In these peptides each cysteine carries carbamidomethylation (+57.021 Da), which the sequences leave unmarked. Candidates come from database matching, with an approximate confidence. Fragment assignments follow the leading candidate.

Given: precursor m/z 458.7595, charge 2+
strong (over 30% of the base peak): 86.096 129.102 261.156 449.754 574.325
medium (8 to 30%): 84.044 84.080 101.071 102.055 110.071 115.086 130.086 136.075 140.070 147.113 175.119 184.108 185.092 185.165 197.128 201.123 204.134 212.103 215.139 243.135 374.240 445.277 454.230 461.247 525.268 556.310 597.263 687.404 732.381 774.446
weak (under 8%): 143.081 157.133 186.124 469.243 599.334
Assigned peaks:
| m/z | ion |
|---|---|
| 86.10 | L/I immonium |
| 574.33 | y6 |
| 261.16 | y3 |
| 129.10 | y1-H2O |
| 449.75 | precursor-H2O++ |
| 445.28 | y5 |
| 84.08 | K-NH3 immonium |
| 687.40 | y7 |
| 84.04 | E-H2O immonium |
| 374.24 | y4 |
| 147.11 | y1 |
| 525.27 | b5-H2O |
| 556.31 | y6-H2O |
| 204.13 | y2 |
| 212.10 | b2-H2O |
| 101.07 | a1 |
| 130.09 | y1-NH3 |
| 102.06 | E immonium |
| 454.23 | b4-H2O |
| 243.14 | internal-LE |
| 215.14 | internal-TL |
| 197.13 | internal-TL-H2O |
| 186.12 | y2-H2O |
Best match: QTLEALGGK [0.99]
PTMs: none
Explained intensity: 75%
Backbone bonds with an ion: 7 of 8
Protein: Thrombospondin type 1 domain-containing protein (TGRH88_065850, A0A7J6JXE5)
Organism: Toxoplasma gondii
Residues whose order the peaks leave open: Q1-T2

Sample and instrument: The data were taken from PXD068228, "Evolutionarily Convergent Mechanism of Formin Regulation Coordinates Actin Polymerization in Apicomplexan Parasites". Sample: Toxoplasma gondii ME49. Sample details: strain: ME49; extract: in-gel tryptic digest. The proteins underwent trypsin digestion. Mass spectrometer: Orbitrap Eclipse.